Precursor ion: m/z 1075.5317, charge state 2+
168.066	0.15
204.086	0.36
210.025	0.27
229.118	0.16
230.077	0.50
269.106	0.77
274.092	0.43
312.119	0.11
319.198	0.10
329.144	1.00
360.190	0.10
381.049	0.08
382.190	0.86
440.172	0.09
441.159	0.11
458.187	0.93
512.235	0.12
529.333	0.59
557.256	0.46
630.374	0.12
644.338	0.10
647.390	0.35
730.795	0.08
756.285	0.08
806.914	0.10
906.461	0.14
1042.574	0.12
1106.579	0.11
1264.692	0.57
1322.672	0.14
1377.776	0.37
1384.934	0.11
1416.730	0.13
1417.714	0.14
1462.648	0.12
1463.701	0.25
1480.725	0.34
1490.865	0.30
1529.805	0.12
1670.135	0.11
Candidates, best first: {"NDVEVIGTSESLEM[+15.9949]TPLATK": "99%"}
Modifications: oxidation on M14; Formula: C90H152N22O36S; Theoretical neutral mass: 2149.0460 Da; Mass error: +1.3 ppm; Explained intensity: 47%; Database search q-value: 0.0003; From protein: EGF-like domain-containing protein (LOC106606371, A0A1S3S0Q1); Location: 283-302; Organism: Salmo salar; Precursor neutral mass: 2149.049 Da; Residues the ladder does not order: N1-D2, G7-E10, S11-L12, E13-M14, P16-L17, A18-K20
Marked peaks: 319.198 (y_3 +ATK), 529.333 (y_5 +PL), 630.374 (y_6 +T), 906.461 (y_8 +EM[+15.9949]), 1106.579 (y_10 +SL), 1480.725 (y_14), 230.077 (b_2 +ND), 329.144 (b_3 +V), 458.187 (b_4 +E), 557.256 (b_5 +V), 1042.574 (y_10-CH4SO), 1463.701 (y_14-NH3), 1529.805 (y_15-CH4SO), 312.119 (b_3-NH3), 440.172 (b_4-H2O), 441.159 (b_4-NH3), 229.118 (internal-VE)

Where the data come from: Species: Salmo salar. Recorded for this sample: material: blood plasma. Cleavage enzyme: trypsin. Instrument used: Q Exactive.